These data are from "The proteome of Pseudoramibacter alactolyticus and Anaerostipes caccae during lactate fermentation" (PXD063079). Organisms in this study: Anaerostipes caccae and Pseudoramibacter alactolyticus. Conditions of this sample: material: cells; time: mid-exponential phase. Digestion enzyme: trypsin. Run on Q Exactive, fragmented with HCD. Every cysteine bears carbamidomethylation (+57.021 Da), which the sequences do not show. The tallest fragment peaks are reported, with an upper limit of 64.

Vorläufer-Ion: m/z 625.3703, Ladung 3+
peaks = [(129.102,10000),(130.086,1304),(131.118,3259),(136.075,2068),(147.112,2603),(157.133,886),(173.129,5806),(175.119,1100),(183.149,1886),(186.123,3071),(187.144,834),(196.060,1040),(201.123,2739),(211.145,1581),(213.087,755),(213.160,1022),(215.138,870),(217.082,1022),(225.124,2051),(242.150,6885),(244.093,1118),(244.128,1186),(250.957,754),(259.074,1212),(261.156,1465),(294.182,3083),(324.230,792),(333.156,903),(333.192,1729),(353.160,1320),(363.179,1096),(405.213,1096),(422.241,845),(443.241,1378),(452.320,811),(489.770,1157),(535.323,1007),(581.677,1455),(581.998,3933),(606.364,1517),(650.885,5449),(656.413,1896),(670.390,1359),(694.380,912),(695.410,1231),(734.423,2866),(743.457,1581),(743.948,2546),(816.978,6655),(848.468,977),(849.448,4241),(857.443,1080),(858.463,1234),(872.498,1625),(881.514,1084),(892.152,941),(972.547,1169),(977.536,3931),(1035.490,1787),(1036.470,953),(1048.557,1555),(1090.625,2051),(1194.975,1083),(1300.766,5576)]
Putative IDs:
- IQFGKPIIKN[+0.9840]QALQFK 0.95
Modified residues: deamidation on N10; Monoisotopic mass: 1873.0826 Da; Explained intensity: 59%; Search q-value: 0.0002; Protein match: Acyl-CoA dehydrogenase, C-terminal domain protein (ANACAC_01346, B0MCQ4); Residues: 267-282; Protein's organism: Anaerostipes caccae; Precursor neutral mass: 1873.089 Da; Stretches of unproven order: I1-Q2, F3-K5, P6-I7
Peaks accounted for: y1-H2O 129.10, y1-NH3 130.09, y1 147.11, int(PI-CO) 183.15, int(GK) 186.12, int(PI) 211.15, b2-NH3 225.12, b2 242.15, int(N[+0.9840]Q) 244.09, int(KN[+0.9840]) 244.13, y2 294.18, int(PII) 324.23, int(QFG) 333.16, int(FGK) 333.19, y3-NH3 405.21, y3 422.24, y4 535.32, y5 606.36, y11++ 650.89, b12++ 670.39, int(PIIKN[+0.9840]Q) 695.41, y6 734.42, y14++ 816.98, y7 849.45, y15-NH3++ 872.50, y8 977.54, y9 1090.63, y11 1300.77